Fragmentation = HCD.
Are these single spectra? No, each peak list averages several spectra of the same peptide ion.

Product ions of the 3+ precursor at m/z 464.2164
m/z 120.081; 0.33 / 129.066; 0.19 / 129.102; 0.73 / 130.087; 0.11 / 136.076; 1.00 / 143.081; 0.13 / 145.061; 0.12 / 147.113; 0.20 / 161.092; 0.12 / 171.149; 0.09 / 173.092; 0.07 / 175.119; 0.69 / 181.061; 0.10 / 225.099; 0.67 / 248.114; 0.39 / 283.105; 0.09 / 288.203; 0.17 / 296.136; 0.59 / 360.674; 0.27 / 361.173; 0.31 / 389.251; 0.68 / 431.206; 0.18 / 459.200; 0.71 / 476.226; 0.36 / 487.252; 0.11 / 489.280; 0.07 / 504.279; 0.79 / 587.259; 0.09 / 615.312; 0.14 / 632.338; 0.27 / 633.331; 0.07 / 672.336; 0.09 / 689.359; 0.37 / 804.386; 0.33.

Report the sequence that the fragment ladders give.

The precursor is at m/z 464.2164, its charge is 3+, and its neutral mass is 1389.627 Da.

The y ions, taken from the C-terminus, build up from water plus a proton (19.018):
y1 175.119: +156.101 = R
y2 288.203: +113.084 = L/I
y3 389.251: +101.048 = T
y4 504.279: +115.028 = D
y5 632.338: +128.059 = Q
y6 689.359: +57.021 = G
y7 804.386: +115.027 = D
How far from the last y ion to MH+? 586.25 = a gap of unknown composition

The b ladder begins at 1.007 (a proton) and is read from the N-terminus:
b2 225.099: +224.092 = a gap that could be H + S
b3 296.136: +71.037 = A
b4 459.200: +163.064 = Y
b5 587.259: +128.059 = Q

Sequence with mass gaps: [gap 224.092]AYQDGQDTLR. I and L are not distinguished.

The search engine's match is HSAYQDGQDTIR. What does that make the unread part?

The gap of 224.092 is HS, calculated 224.091.
The peptide's calculated mass is 1389.627 Da.

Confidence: 99%
Identified fragments: [(136.076, "immonium Y"), (504.279, "y4"), (459.200, "b4"), (175.119, "y1"), (389.251, "y3"), (225.099, "b2"), (296.136, "b3"), (689.359, "y6"), (804.386, "y7"), (632.338, "y5"), (431.206, "a4"), (288.203, "y2"), (615.312, "y5-NH3"), (487.252, "y4-NH3"), (587.259, "b5"), (672.336, "y6-NH3")]